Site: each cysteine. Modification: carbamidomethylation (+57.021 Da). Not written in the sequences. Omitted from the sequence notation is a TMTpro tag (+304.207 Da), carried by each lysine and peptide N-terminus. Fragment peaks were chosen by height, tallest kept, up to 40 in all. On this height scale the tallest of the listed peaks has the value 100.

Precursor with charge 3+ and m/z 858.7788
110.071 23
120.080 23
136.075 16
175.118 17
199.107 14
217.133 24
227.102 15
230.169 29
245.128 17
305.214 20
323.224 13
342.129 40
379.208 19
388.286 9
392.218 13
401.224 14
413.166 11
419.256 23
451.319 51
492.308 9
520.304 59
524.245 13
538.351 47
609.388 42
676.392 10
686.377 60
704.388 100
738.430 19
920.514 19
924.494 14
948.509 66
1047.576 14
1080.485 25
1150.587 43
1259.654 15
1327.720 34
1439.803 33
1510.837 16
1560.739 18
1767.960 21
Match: NTPSPFVETFPEDAEASK, confident
Modified residues: only the fixed ones
Chemical formula: C103[13C]14H178N22[15N]4O38
Theoretical neutral mass: 2573.3146 Da
Mass error: -0.0 ppm
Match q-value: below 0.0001
Measured neutral mass: 2573.315 Da
Residues whose order the peaks leave open: P3-S4, P5-F6, E8-F10, P11-E12, D13-A14
Peaks accounted for:
451.319 → y1 +K
538.351 → y2 +S
609.388 → y3 +A
738.430 → y4 +E
924.494 → y6 +DA
1150.587 → y8 +PE
419.256 → b1 +N
520.304 → b2 +T
704.388 → b4 +PS
948.509 → b6 +PF
1047.576 → b7 +V
686.377 → b4-H2O
1259.654 → b9-H2O
492.308 → a2
676.392 → a4
920.514 → a6
199.107 → internal TP
217.133 → internal PF-CO
227.102 → internal PE
245.128 → internal PF
342.129 → internal PED
413.166 → internal PEDA
120.080 → immonium F
305.214 → tag ion

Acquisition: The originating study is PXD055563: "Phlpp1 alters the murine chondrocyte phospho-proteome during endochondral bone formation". Species of origin: Mus musculus. Sample conditions: material: chondrocytes; extract: total protein (unenriched); fraction: 09. Digestion was done with trypsin. Spectra from Orbitrap Fusion Lumos.